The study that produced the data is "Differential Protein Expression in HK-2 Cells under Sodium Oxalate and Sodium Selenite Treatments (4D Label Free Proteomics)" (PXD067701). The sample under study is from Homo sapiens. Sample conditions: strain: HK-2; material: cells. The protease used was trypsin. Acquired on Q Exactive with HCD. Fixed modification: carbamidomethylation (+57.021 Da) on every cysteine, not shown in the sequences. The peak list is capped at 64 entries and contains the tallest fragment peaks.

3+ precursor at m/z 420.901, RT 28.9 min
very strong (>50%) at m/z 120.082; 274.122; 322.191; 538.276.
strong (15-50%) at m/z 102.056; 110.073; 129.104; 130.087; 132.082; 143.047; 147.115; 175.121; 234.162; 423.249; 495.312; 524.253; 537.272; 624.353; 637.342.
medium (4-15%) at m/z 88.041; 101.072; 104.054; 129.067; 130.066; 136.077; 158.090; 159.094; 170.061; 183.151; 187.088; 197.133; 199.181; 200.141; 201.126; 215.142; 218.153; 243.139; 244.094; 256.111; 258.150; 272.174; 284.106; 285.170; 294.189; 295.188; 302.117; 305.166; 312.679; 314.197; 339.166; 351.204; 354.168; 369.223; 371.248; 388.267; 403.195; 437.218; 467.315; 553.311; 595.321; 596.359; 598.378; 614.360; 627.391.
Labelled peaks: 175.121 -> y1 +R; 322.191 -> y2 +F; 437.218 -> y3 +D; 524.253 -> y4 +S; 637.342 -> y5 +L; 595.321 -> y10++; 129.067 -> b2 +AG; 285.170 -> b3 +R; 495.312 -> b5 +PL; 624.353 -> b6 +E; 312.679 -> b6++; 369.223 -> b7++ +L; 305.166 -> y2-NH3; 101.072 -> a2; 467.315 -> a5; 596.359 -> a6; 88.041 -> immonium D; 102.056 -> immonium E; 120.082 -> immonium F
What it could be: {"AGRPLELSDFR": "99%"}
Intensity explained: 41%
Source protein: Lamina-associated polypeptide 2, isoforms beta/gamma (TMPO, P42167)
Observed mass: 1259.681 Da
Peptide ends: one end was not made by the enzyme
Order not shown by the fragments: P4-L5